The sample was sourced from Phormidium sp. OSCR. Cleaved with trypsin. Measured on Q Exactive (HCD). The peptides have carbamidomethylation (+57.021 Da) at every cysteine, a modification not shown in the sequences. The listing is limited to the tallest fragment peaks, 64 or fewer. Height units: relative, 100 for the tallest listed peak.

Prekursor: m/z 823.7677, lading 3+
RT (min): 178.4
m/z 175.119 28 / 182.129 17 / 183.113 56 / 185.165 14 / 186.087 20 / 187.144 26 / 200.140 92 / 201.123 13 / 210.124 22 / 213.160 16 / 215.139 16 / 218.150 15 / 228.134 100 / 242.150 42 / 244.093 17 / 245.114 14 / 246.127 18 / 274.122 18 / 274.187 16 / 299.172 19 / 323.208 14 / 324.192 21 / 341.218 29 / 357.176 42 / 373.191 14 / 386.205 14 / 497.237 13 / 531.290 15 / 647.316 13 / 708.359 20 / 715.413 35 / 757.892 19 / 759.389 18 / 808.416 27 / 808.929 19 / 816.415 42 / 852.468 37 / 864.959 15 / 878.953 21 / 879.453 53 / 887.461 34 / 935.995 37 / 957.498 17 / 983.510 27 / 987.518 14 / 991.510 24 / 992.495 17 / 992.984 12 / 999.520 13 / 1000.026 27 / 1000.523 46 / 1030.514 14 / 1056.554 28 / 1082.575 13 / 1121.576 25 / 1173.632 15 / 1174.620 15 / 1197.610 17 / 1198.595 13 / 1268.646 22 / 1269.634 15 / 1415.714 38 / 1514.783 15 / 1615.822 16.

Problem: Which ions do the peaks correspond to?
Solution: {"y2+ +AK": 218.150, "y9+": 715.413, "y10+ +H": 852.468, "y11+ +M": 983.510, "y12+ +V": 1082.575, "y13+ +D": 1197.610, "y14+ +A": 1268.646, "y15+ +F": 1415.714, "y15++": 708.359, "y16+ +V": 1514.783, "y16++": 757.892, "y17+ +T": 1615.822, "y17++": 808.416, "y18++ +L": 864.959, "y20++ +GQ": 957.498, "y23++ +LQS": 1121.576, "b2+ +QV": 228.134, "b3+ +L": 341.218, "y2-NH3+": 201.123, "y21-NH3++": 992.495, "b2-H2O+": 210.124, "b3-H2O+": 323.208, "b3-NH3+": 324.192, "a2+": 200.140, "internal-VL-CO": 185.165, "internal-GQ": 186.087, "internal-LT-CO": 187.144, "internal-VL": 213.160, "internal-LT": 215.139, "internal-LQ": 242.150, "internal-GQL": 299.172, "internal-LQSG": 386.205}

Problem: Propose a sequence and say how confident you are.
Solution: QVLQSGQLTVFADVMHGAAAGGLAK
Reliability: confident

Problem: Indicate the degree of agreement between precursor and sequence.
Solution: Calculation gives m/z 823.7688, hence an error of -1.3 ppm.